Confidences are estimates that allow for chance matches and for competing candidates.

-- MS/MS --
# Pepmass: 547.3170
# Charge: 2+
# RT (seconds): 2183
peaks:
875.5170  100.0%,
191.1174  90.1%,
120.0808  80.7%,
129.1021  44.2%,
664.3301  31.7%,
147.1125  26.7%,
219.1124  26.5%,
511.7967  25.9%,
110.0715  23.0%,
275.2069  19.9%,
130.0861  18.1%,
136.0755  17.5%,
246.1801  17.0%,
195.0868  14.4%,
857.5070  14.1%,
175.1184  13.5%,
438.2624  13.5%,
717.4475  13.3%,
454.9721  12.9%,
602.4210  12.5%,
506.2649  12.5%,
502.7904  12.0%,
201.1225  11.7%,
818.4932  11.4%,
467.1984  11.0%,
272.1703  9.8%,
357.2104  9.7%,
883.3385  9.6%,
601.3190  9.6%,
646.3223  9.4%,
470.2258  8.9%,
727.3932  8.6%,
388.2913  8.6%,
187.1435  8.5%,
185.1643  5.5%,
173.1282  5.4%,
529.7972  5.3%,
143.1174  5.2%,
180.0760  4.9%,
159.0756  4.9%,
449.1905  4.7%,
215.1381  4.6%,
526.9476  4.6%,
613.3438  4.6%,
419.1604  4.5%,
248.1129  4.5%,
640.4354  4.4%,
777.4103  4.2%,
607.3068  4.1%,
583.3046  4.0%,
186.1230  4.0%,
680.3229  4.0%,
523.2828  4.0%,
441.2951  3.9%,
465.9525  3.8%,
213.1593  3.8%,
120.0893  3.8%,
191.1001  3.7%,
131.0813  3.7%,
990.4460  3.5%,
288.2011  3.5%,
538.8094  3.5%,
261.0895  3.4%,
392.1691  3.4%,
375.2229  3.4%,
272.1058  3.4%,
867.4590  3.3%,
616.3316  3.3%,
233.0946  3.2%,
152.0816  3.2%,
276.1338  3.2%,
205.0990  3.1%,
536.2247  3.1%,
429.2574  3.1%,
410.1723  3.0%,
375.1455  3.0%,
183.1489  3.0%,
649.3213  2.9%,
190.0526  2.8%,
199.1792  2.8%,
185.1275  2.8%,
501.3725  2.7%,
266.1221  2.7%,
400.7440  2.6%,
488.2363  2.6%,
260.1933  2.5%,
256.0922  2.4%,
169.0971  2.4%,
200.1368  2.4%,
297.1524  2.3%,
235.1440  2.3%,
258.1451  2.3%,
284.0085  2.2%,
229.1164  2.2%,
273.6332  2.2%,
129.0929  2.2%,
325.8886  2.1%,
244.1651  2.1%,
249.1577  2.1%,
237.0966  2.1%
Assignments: 147.1125 y1 +K, 275.2069 y2 +K, 388.2913 y3 +I, 501.3725 y4 +L, 602.4210 y5 +T, 717.4475 y6 +D, 818.4932 y7 +T, 875.5170 y8 +G, 438.2624 y8++, 511.7967 y9++ +F, 219.1124 b2 +AF, 276.1338 b3 +G, 129.1021 y1-H2O, 130.0861 y1-NH3, 400.7440 y7-H2O++, 857.5070 y8-H2O, 429.2574 y8-H2O++, 502.7904 y9-H2O++, 191.1174 a2, 131.0813 GT-CO internal, 159.0756 GT internal, 187.1435 TL-CO internal, 215.1381 TL internal, 120.0808 immonium F
What it could be:
1. AFGTDTLIKK - 99%
PTMs: none | Molecular formula: C50H84N12O15 | Explained intensity: 56% | Bond coverage: 9 of 9 | Measured neutral mass: 1092.619 Da

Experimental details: organism=Homo sapiens. MS2 fragmentation method: HCD.